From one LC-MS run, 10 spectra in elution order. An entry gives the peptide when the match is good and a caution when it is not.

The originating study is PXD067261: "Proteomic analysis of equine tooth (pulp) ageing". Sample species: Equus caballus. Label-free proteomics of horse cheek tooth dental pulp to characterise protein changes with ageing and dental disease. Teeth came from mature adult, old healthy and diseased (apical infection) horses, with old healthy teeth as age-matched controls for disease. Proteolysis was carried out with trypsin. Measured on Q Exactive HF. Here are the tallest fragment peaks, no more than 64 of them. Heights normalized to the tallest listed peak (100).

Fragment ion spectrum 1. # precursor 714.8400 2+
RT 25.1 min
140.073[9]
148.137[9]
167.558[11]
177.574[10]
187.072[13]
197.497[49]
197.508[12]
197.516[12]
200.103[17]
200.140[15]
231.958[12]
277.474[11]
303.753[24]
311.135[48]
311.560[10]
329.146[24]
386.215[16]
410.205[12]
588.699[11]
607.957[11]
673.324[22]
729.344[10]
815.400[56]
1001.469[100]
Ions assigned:
386.215 → y4+
673.324 → y7+ +TGE
815.400 → y9+ +AA
1001.469 → y11+ +GE
329.146 → b3+ +EAQ
311.135 → b3-H2O+
410.205 → b4-H2O+
187.072 → int GE
200.103 → int AQ
Ranked matches: {"EAQVGEAATGEGGPR": "fairly high, 90%"}

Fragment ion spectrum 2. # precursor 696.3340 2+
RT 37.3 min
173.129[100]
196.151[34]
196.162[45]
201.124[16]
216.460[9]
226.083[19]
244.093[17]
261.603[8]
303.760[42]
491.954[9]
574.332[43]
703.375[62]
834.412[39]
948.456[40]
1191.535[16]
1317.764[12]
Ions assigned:
574.332 → y5+
703.375 → y6+ +E
834.412 → y7+ +M
948.456 → y8+ +N
1191.535 → y10+ +NE
201.124 → b2+ +SL
173.129 → a2+
226.083 → int NE-H2O
244.093 → int NE
Ranked matches: {"SLNENMESLQAR": "fairly high, 90%"}

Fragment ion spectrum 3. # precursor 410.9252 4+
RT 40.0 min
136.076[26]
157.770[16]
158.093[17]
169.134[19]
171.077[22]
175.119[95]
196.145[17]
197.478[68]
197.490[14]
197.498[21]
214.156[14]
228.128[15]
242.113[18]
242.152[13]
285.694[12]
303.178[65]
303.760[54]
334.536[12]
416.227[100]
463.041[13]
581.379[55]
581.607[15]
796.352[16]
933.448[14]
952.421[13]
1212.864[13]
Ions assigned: no assignments
Ranked matches: none found

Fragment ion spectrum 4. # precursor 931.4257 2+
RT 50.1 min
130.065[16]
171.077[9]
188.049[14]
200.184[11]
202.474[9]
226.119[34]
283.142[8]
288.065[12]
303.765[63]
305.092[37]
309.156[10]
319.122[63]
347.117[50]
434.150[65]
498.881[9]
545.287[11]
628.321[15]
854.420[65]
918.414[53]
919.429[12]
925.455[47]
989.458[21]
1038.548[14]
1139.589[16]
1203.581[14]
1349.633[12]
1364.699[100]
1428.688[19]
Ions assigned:
545.287 → y4+
918.414 → y7+ +PEM[Oxidation]
989.458 → y8+ +A
1203.581 → y10+ +TI
1428.688 → y13+ +PGA
347.117 → b2+ +C[Carbamidomethyl]W
434.150 → b3+ +S
628.321 → y5-CH4SO+
854.420 → y7-CH4SO+
925.455 → y8-CH4SO+
1139.589 → y10-CH4SO+
1364.699 → y13-CH4SO+
319.122 → a2+
226.119 → int PGA
Ranked matches: {"C[Carbamidomethyl]WSPGATIAPEM[Oxidation]C[Carbamidomethyl]PIR": "fairly high, 90%"}

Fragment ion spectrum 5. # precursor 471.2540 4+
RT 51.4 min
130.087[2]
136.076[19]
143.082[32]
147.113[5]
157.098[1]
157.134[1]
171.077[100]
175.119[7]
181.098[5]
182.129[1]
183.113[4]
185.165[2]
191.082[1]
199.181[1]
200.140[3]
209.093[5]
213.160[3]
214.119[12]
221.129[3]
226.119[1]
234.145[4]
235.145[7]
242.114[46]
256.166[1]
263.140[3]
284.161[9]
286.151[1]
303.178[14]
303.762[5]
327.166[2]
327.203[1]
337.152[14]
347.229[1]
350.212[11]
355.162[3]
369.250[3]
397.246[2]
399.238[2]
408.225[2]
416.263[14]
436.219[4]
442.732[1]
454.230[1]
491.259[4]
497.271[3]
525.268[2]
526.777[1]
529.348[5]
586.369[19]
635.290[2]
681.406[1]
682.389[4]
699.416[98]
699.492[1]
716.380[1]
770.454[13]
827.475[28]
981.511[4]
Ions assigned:
175.119 → y1+ +R
442.732 → y7++
981.511 → y8+ +P
491.259 → y8++
526.777 → y9++ +A
286.151 → y2-NH3+
Ranked matches: {"GALM[Oxidation]SRPTAPQPWLGQR": "very low, 30%", "other": "medium, 70%"}

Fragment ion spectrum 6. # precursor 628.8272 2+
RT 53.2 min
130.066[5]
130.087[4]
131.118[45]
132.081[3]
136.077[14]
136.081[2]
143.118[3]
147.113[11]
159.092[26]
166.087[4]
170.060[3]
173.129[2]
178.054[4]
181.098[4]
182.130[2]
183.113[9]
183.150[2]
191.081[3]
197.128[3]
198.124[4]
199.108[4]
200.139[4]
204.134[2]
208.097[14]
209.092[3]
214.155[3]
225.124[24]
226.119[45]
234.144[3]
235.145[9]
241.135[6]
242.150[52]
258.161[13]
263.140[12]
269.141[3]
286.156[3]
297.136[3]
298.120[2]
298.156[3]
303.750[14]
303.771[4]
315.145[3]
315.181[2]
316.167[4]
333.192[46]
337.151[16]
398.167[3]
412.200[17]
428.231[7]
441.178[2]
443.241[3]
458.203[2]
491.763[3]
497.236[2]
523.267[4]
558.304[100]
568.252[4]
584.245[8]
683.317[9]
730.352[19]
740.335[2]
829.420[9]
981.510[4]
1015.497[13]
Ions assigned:
147.113 → y1+ +K
333.192 → y2+ +W
558.304 → y4+ +PQ
730.352 → y6+ +GD
829.420 → y7+ +V
1015.497 → y8+ +W
242.150 → b2+ +IQ
428.231 → b3+ +W
130.087 → y1-NH3+
315.181 → y2-H2O+
316.167 → y2-NH3+
443.241 → y3-H2O+
225.124 → b2-NH3+
214.155 → a2+
198.124 → int PQ-CO
226.119 → int PQ
258.161 → int WV-CO
286.156 → int WV
315.145 → int QW
398.167 → int GDPQ
412.200 → int PQW
458.203 → int WVGD
159.092 → imm(W)
Ranked matches: {"IQWVGDPQWK": "high, 99%"}

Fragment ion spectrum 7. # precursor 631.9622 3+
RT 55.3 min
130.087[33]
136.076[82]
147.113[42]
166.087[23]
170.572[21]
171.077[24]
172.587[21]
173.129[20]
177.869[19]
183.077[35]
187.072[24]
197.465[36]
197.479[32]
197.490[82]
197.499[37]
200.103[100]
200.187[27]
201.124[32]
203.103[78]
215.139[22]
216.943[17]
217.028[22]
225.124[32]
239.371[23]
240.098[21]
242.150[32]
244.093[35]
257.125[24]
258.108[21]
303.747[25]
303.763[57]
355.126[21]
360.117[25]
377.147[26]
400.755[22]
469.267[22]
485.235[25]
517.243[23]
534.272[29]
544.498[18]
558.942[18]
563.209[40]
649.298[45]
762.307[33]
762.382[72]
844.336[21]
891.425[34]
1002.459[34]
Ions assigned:
147.113 → y1+ +K
534.272 → y4+ +QQM
649.298 → y5+ +D
762.382 → y6+ +L
891.425 → y7+ +E
200.103 → b2+ +AQ
762.307 → b7+
130.087 → y1-NH3+
517.243 → y4-NH3+
1002.459 → y8-NH3+
183.077 → b2-NH3+
377.147 → int DFN
485.235 → int LDQQ
Ranked matches: {"AQADFNDLQELDQQMK": "fairly high, 90%"}

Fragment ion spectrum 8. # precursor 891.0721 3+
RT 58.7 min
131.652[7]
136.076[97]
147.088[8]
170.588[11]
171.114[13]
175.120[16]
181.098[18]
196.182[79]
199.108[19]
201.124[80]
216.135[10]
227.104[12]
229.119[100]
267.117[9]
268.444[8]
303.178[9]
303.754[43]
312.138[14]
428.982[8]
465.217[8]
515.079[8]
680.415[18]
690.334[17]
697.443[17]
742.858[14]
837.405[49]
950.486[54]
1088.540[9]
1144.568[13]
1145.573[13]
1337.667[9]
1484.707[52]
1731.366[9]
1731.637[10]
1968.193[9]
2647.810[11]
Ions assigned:
175.120 → y1+ +R
303.178 → y2+ +Q
690.334 → y5+ +NC[Carbamidomethyl]I
837.405 → y6+ +F
950.486 → y7+ +L
1144.568 → y9+ +GH
1484.707 → y12+ +PEN
742.858 → y12++
229.119 → b2+ +VE
201.124 → a2+
171.114 → int PT-CO
181.098 → int PT-H2O
199.108 → int PT
227.104 → int PE
136.076 → imm(Y)
1145.573 → y9+ 13C
Ranked matches: {"VEYPTMYSTDPENGHLFNC[Carbamidomethyl]IQR": "fairly high, 90%"}

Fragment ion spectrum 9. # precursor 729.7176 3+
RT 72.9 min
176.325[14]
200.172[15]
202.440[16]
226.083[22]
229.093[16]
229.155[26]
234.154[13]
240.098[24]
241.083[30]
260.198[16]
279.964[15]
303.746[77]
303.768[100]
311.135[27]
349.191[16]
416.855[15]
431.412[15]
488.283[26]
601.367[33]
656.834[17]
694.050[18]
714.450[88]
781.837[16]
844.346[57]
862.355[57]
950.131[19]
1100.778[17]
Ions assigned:
260.198 → y2+ +LK
488.283 → y4+ +NN
601.367 → y5+ +L
714.450 → y6+ +L
862.355 → b7+
240.098 → b2-NH3+
311.135 → b3-NH3+
844.346 → b7-H2O+
229.093 → int NN
Ranked matches: {"QQAFEEELAANEILLNNLK": "fairly high, 90%"}

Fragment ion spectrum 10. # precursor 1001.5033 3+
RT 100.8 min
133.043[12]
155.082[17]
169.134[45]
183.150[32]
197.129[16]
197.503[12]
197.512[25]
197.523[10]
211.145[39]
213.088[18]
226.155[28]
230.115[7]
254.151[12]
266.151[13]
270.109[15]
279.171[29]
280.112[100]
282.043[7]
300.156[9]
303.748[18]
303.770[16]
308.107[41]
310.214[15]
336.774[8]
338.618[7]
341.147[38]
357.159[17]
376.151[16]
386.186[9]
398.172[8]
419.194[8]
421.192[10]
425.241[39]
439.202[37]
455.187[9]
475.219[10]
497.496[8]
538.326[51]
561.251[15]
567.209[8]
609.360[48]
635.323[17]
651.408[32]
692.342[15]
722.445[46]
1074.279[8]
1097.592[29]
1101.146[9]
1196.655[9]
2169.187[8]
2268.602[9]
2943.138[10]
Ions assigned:
279.171 → y2+ +FL
439.202 → y3+ +C[Carbamidomethyl]
635.323 → y5+ +PV
692.342 → y6+ +G
211.145 → b2+ +LP
538.326 → b5+ +IVD
651.408 → b6+ +I
722.445 → b7+ +A
1097.592 → b10+ +PYD
1196.655 → b11+ +V
421.192 → y3-H2O+
183.150 → a2+
254.151 → int GPV
270.109 → int GPD
300.156 → int DIA
310.214 → int PIV
341.147 → int PDQ
357.159 → int PVC[Carbamidomethyl]
376.151 → int PYD
419.194 → int FGVD
425.241 → int PIVD
475.219 → int PYDV
609.360 → int PIVDIA
133.043 → imm(C(cam))
Ranked matches: {"LPIVDIAPYDVGGPDQEFGVDIGPVC[Carbamidomethyl]FL": "fairly high, 90%"}